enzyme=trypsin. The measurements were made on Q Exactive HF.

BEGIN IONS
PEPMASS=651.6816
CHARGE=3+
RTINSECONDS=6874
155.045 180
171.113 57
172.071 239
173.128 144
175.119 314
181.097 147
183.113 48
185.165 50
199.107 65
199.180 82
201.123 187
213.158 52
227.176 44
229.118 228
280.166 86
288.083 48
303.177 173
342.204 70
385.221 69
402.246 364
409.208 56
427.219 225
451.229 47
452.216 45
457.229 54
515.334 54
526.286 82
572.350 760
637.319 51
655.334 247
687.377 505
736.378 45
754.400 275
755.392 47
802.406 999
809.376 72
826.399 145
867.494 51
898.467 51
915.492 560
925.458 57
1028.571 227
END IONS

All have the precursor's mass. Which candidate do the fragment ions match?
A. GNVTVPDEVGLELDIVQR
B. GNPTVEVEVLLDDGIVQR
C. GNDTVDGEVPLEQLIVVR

B (GNPTVEVEVLLDDGIVQR). Matches among the b and y ions: 5 for A, 12 for B and 2 for C.

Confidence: 0.99
Assigned peaks:
155.045  b2-NH3+
171.113  internal GI
172.071  b2+
173.128  internal TV-CO
175.119  y1+
181.097  internal PT-H2O
183.113  internal TV-H2O
185.165  internal VL-CO
199.107  internal PT
199.180  internal LL-CO
201.123  internal TV
213.158  internal VL
227.176  internal LL
229.118  internal VE
288.083  internal DDG
303.177  y2+
342.204  internal EVL
385.221  y3-NH3+
402.246  y3+
427.219  internal PTVE
451.229  b5-H2O+
452.216  b5-NH3+
457.229  internal VEVE
515.334  y4+
526.286  internal PTVEV
572.350  y5+
687.377  y6+
802.406  y7+
809.376  b8-NH3+
826.399  b8+
898.467  y8-NH3+
915.492  y8+
925.458  b9+
1028.571  y9+